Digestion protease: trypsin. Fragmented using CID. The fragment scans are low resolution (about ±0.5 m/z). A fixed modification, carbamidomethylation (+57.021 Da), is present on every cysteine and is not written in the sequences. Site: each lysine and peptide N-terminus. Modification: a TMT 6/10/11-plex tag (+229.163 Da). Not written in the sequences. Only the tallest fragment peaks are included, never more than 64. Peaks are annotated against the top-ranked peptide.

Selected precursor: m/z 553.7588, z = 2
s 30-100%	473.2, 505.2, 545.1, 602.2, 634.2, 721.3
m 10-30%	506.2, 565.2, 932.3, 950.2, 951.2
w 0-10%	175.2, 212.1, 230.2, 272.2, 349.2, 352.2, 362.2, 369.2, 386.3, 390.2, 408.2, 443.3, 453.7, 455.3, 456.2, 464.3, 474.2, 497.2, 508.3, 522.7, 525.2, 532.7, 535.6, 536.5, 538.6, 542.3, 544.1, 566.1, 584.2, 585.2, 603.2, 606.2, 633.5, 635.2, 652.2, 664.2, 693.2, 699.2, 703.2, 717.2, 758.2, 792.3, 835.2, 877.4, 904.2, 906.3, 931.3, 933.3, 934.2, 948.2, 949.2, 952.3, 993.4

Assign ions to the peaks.
mz,ion
175.2,y1
362.2,a1
369.2,y3-NH3
390.2,b1
455.3,y4-H2O
456.2,y4-NH3
473.2,y4
474.2,y4+i
505.2,b2
506.2,b2+i
545.1,precursor-H2O^2
584.2,y5-H2O
602.2,y5
603.2,y5+i
606.2,a3
634.2,b3
635.2,b3+i
699.2,y6-H2O
703.2,b4-H2O
717.2,y6
721.3,b4
932.3,b6
933.3,b6+i

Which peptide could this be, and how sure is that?
CDESPNR (very high)